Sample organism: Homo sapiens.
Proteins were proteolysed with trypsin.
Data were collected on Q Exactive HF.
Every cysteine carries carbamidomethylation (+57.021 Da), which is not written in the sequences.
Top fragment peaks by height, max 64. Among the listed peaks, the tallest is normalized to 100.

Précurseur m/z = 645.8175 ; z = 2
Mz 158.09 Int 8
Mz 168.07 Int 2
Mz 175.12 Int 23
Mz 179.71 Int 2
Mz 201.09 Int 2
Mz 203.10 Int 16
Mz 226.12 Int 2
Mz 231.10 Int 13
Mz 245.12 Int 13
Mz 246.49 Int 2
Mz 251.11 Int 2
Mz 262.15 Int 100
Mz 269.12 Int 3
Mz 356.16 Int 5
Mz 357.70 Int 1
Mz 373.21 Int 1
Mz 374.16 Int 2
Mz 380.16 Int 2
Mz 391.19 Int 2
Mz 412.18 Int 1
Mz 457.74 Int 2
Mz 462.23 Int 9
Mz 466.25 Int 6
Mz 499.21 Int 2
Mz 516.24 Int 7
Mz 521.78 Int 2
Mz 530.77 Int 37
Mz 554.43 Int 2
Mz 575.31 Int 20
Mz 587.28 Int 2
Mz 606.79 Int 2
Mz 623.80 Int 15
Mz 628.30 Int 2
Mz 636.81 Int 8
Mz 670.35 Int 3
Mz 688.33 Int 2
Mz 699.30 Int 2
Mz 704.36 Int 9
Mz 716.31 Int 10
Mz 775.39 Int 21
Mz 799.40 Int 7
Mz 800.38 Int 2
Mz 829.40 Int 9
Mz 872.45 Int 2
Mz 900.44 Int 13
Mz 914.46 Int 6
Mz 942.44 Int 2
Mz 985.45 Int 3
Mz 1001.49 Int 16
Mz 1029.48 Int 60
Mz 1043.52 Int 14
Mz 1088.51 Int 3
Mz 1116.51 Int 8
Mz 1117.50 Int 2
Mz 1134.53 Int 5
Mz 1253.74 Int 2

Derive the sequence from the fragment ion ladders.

At charge 2+, a precursor m/z of 645.8175 gives a neutral mass of 1289.620 Da.

Series: y; read from: C-terminus; start: water plus a proton (19.018):
y1 175.12: +156.10 = R
y2 262.15: +87.03 = S
y3 391.19: +129.04 = E
y4 462.23: +71.04 = A
y5 575.31: +113.08 = L/I
y6 704.36: +129.05 = E
y7 775.39: +71.03 = A
Step from the last y ion to MH+: 515.24 = an open gap

b series read N-terminus first; origin at a proton (1.007):
b2 231.10: +230.09 = a gap that could be E + T, or M + V
b4 516.24: +285.14 = a gap that could be E + R, or V + W
b6 716.31: +200.07 = a gap that could be A + E
b7 829.40: +113.09 = L/I
b8 900.44: +71.04 = A
b9 1029.48: +129.04 = E
b10 1116.51: +87.03 = S
The whole peptide (MH+ - H2O) lies 156.11 above the last b ion, matching R

Partial sequence: [gap 230.09][gap 285.14]AELAESR. L stands for leucine or isoleucine, which have the same mass.

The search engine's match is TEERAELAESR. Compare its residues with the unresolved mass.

Gap 230.09 -> TE (230.090)
Gap 285.14 -> ER (285.144)
The peptide's calculated mass is 1289.621 Da.

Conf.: 99%
Explained peaks: 262.15 = y2; 1029.48 = b9; 530.77 = y9++; 175.12 = y1; 775.39 = y7; 575.31 = y5; 1001.49 = a9; 203.10 = a2; 1043.52 = y9-NH3; 231.10 = b2; 245.12 = y2-NH3; 900.44 = b8; 716.31 = b6; 462.23 = y4; 704.36 = y6; 829.40 = b7; 158.09 = y1-NH3; 1116.51 = b10; 636.81 = precursor-H2O++; 516.24 = b4; 466.25 = y8++; 914.46 = y8-NH3; 1088.51 = a10; 391.19 = y3; 374.16 = y3-NH3; 499.21 = b4-NH3; 457.74 = y8-NH3++; 872.45 = a8; 201.09 = internal AE; 699.30 = b6-NH3